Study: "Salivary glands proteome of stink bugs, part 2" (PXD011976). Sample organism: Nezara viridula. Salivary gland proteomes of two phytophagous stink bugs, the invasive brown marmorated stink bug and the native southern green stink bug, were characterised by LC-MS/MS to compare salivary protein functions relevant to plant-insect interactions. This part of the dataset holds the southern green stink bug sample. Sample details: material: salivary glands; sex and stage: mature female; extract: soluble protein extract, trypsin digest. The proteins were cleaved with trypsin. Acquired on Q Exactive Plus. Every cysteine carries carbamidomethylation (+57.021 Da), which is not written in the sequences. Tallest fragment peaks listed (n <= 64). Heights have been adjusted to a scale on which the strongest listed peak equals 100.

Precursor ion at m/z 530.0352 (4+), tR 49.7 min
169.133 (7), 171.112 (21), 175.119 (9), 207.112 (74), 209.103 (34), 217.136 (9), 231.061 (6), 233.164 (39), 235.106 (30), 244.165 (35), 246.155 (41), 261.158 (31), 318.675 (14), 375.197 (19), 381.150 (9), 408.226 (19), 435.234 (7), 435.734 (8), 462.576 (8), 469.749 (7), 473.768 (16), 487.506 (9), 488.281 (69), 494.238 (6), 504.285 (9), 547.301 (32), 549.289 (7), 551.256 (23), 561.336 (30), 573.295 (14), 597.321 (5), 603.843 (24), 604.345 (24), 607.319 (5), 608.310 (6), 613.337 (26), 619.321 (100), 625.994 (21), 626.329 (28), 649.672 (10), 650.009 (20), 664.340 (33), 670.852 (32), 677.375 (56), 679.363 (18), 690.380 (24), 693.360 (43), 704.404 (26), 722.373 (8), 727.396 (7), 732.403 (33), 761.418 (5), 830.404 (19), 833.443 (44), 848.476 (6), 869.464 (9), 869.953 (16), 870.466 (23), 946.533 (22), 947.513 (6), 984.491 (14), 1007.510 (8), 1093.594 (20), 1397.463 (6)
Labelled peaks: [(175.119, "y1+ +R"), (246.155, "y2+ +A"), (375.197, "y3+ +E"), (488.281, "y4+ +L"), (619.321, "y5+ +M"), (732.403, "y6+ +L"), (869.464, "y7+ +H"), (435.234, "y7++"), (984.491, "y8+ +D"), (549.289, "y9++ +L"), (613.337, "y10++ +K"), (670.852, "y11++ +D"), (727.396, "y12++ +L"), (869.953, "y15++ +GDI"), (625.994, "y16+++ +H"), (469.749, "y16++++"), (649.672, "y17+++ +A"), (487.506, "y17++++"), (171.112, "b2+ +GI"), (551.256, "b6+"), (664.340, "b7+ +I"), (693.360, "b13++"), (462.576, "b13+++"), (209.103, "internal AH"), (381.150, "internal AHGD"), (435.734, "y7++ isotope"), (626.329, "y16+++ isotope"), (650.009, "y17+++ isotope")]
Best match: GIAHGDILDKLDHLMLEAR
Assignment confidence: firm
Calculated monoisotopic mass: 2116.1099 Da
Explained intensity: 48%
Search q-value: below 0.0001
Taxon: Nezara viridula